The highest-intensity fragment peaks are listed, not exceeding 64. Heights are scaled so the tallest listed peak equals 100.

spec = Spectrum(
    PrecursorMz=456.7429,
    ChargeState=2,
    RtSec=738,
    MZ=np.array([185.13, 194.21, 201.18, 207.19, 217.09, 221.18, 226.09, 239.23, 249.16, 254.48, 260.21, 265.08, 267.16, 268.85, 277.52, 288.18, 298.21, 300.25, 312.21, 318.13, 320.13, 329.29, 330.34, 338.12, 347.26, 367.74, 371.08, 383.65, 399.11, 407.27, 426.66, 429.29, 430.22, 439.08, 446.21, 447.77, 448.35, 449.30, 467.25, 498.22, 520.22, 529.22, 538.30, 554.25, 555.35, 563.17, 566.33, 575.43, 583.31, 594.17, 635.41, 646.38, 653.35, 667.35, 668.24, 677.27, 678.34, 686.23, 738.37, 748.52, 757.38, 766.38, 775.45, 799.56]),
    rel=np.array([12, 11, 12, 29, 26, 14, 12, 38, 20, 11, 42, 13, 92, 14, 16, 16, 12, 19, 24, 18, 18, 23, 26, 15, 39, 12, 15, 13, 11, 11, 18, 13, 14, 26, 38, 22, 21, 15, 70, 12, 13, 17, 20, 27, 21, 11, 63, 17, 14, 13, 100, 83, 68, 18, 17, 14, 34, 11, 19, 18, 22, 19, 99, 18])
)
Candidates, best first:
1. HEAEVSLK | 0.99
Molecular formula: C39H65N11O14
Share of listed intensity explained: 48%
Bond coverage: 7 of 7
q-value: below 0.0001
Source protein: Pericentrin (Pcnt, P48725)
Order not fixed by the main ion series: none
Marked peaks: a2 at 239.23, b2-H2O at 249.16, y2 at 260.21, b2 at 267.16, y5²⁺ at 288.18, b3-H2O at 320.13, y3-H2O at 329.29, b3 at 338.12, y3 at 347.26, y4-NH3 at 429.29, y4 at 446.21, p-H2O²⁺ at 447.77, b4 at 467.25, b5 at 566.33, y5 at 575.43, y6 at 646.38, b6 at 653.35, b7 at 766.38, y7 at 775.45

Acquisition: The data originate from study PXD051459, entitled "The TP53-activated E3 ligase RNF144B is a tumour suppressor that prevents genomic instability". The biological source of the sample is Mus musculus. The sample: material: oncogene-expressing (E1A, HRas G12V) mouse embryonic fibroblasts; genotype: Rnf144b knockdown (shRNA); medium: DMEM with 10% FBS. Digest: trypsin. The fragmentation method was HCD, and the measurements were made on Orbitrap Eclipse. Expect fragment mass errors of up to 0.5 m/z.